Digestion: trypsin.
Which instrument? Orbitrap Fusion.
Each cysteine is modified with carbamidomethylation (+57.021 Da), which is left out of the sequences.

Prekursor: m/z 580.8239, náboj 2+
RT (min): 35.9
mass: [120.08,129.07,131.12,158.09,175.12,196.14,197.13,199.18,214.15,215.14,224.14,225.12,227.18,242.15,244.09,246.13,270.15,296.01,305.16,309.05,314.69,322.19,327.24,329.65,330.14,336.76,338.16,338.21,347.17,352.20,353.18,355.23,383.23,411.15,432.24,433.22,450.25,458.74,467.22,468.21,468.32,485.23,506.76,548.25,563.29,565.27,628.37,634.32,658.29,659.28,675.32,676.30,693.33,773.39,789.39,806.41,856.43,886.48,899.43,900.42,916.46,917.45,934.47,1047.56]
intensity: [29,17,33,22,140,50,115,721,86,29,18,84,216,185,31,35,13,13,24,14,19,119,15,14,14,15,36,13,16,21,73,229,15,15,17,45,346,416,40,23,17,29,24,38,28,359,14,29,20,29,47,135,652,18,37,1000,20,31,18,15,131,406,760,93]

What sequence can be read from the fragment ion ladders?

A precursor at m/z 580.8239 with charge 2+ means a neutral mass of 1159.633 Da.

Take water plus a proton (19.018) as the start and read the y series from the C-terminus:
y1 175.12: +156.10 = R
y2 322.19: +147.07 = F
y3 450.25: +128.06 = Q
y4 565.27: +115.02 = D
y5 693.33: +128.06 = Q
y6 806.41: +113.08 = L/I
y7 934.47: +128.06 = Q
y8 1047.56: +113.09 = L/I
MH+ - last y ion: 113.08 = L/I

Reading from the N-terminal end, the b series starts at a proton (1.007):
b2 227.18: +226.17 = a gap consistent with L/I + L/I
b3 355.23: +128.05 = Q
b4 468.32: +113.09 = L/I

Match = LLQLQDQFR, mass (calc.) = 1159.635 Da. Telling L from I takes more than these masses.

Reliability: very high, 99%
Matched peaks: 806.41 y_6, 934.47 y_7, 199.18 a_2, 693.33 y_5, 458.74 y_7-H2O 2+, 917.45 y_7-NH3, 565.27 y_4, 450.25 y_3, 355.23 b_3, 227.18 b_2, 242.15 int. LQ, 175.12 y_1, 676.30 y_5-NH3, 916.46 y_7-H2O, 322.19 y_2, 1047.56 y_8, 214.15 int. LQ-CO, 675.32 y_5-H2O, 433.22 y_3-NH3, 548.25 y_4-NH3, 789.39 y_6-NH3, 338.16 y_5-H2O 2+, 244.09 int. QD, 485.23 int. QLQD, 120.08 immonium F, 305.16 y_2-NH3, 158.09 y_1-NH3, 468.32 b_4, 432.24 y_3-H2O, 347.17 y_5 2+, 327.24 a_3, 338.21 b_3-NH3